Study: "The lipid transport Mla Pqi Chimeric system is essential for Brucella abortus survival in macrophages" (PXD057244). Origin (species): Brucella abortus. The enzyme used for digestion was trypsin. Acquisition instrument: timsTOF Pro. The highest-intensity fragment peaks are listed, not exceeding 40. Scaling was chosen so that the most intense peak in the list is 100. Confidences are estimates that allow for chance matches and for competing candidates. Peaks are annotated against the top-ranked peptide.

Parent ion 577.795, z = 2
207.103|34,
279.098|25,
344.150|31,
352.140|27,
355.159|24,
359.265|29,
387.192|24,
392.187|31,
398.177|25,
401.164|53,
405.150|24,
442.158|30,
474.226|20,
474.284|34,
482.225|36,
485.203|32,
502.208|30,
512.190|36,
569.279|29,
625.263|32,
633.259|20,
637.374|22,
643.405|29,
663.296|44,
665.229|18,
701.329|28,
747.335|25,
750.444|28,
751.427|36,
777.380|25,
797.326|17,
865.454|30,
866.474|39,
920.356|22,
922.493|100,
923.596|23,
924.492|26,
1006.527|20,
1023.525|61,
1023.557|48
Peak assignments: 359.27 y3+, 387.19 int. TGDL, 392.19 int. LDY, 405.15 b4+, 569.28 prec-NH3++, 633.26 b6+, 750.44 y6+, 865.45 y7+, 922.49 y8+, 1006.53 y9-NH3+, 1023.53 y9+
Best candidate: MTGDLDYVLK, high, 99%
Mods: none
Explained intensity: 31%
Cleavages seen: 6 of 9
From protein: Transcriptional regulator, AsnC family (BruAb1_1661, Q57BK4)
Species: Brucella abortus